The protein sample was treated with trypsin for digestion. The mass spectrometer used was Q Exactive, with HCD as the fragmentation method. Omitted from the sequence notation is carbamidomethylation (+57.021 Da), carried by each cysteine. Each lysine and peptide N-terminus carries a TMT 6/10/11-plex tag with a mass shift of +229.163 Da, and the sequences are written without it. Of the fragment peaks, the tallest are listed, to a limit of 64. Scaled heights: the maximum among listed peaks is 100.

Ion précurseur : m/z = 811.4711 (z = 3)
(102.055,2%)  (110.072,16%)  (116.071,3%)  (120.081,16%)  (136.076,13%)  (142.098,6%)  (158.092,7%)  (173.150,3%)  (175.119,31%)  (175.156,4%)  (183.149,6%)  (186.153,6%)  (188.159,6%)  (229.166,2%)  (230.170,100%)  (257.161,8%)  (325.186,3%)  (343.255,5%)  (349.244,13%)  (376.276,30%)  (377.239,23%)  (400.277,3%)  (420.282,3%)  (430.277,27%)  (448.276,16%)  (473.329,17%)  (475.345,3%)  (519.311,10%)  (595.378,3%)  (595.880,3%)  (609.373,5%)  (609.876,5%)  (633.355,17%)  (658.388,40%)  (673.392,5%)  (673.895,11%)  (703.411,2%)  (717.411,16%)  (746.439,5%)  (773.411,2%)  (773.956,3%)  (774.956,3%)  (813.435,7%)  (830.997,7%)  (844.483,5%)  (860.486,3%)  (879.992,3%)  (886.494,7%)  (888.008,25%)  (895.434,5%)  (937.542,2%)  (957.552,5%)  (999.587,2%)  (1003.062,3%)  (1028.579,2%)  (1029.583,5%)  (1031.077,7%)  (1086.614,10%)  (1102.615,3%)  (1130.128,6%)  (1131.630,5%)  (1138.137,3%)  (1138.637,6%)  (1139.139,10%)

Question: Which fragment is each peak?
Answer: 175.119 (y1), 430.277 (y4), 658.388 (y6), 773.411 (y7), 886.494 (y8), 999.587 (y9), 1086.614 (y10), 957.552 (y15++), 1028.579 (y17++), 377.239 (b1), 448.276 (b2), 519.311 (b3), 633.355 (b4), 746.439 (b5), 860.486 (b6), 609.373 (b7++), 673.895 (b8++), 717.411 (b9++), 773.956 (b10++), 888.008 (b12++), 937.542 (b13++), 158.092 (y1-NH3), 257.161 (y2-NH3), 349.244 (a1), 420.282 (a2), 102.055 (Imm-E), 120.081 (Imm-F), 230.170 (cleaved tag), 609.876 (b7++ isotope)

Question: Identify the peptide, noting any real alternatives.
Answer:
* FAANINKESIIDVEGVVR: 0.99

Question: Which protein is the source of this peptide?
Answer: Aspartate--tRNA ligase, cytoplasmic (Dars1, Q922B2), residues 104 to 121.

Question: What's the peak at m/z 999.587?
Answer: The m/z 999.587 peak is y9, meaning the last 9 residues (IIDVEGVVR), charge 1+.